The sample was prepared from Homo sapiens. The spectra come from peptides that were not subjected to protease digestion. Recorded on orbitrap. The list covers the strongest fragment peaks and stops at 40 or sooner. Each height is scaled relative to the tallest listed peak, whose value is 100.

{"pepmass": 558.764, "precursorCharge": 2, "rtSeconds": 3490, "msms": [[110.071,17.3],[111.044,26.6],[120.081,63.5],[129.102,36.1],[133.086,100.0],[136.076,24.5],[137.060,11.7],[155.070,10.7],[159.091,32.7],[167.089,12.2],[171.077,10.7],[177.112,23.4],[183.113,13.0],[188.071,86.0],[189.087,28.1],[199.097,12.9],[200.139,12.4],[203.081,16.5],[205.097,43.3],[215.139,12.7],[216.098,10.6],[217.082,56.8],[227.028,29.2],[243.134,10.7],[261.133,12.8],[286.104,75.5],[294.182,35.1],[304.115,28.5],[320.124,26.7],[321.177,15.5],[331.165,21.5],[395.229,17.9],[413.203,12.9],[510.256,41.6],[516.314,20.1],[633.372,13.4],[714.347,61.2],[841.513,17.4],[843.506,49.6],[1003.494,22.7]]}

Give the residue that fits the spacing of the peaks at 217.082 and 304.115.
Peak-to-peak difference 87.033; matches serine (S), residue mass 87.032.

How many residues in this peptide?
The peptide is 10 residues long.

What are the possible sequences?
- SESVPPVTDW (firm, 99%)

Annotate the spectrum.
mz,ion
159.09,imm(W)
189.09,a2
205.10,y1
217.08,b2
286.10,b3-H2O
294.18,internal VPP
304.12,b3
320.12,y2
395.23,internal PPVT
413.20,internal ESVP
510.26,internal PPVTD
714.35,y6

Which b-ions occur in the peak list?
b2 and b3.